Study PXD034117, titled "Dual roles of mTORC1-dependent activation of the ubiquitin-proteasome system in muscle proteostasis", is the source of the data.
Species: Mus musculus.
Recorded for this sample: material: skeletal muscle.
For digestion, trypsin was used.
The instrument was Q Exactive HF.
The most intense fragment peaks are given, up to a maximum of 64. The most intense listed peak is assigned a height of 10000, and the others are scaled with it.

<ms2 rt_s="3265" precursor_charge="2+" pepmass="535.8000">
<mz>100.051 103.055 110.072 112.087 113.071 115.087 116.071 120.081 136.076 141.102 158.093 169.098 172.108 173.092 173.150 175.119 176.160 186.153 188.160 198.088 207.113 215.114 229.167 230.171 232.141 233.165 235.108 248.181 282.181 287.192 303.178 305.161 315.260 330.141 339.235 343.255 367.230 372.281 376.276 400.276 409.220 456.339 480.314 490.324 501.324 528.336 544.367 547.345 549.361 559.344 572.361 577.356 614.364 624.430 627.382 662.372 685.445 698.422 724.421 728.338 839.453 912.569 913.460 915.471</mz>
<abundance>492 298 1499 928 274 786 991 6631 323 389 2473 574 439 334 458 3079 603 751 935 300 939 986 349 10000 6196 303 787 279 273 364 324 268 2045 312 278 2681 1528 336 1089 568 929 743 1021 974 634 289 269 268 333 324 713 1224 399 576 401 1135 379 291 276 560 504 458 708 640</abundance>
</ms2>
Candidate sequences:
1) (+229.16)-IFSFDGR, 0.99
Precursor error: +8.9 ppm; Intensity explained: 62%; Bond coverage: 6 of 6; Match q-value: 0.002; Measured neutral mass: 1069.585 Da
Interpreted peaks: 112.087 imm. R-NH3, 120.081 imm. F, 158.093 y1-NH3+, 175.119 y1+, 207.113 internal FS-CO, 215.114 y2-NH3+, 230.171 intact tag, 232.141 y2+, 235.108 internal FS, 315.260 a1+, 330.141 y3-NH3+, 343.255 b1+, 490.324 b2+, 549.361 a3+, 559.344 b3-H2O+, 577.356 b3+, 724.421 b4+, 728.338 y6+, 839.453 b5+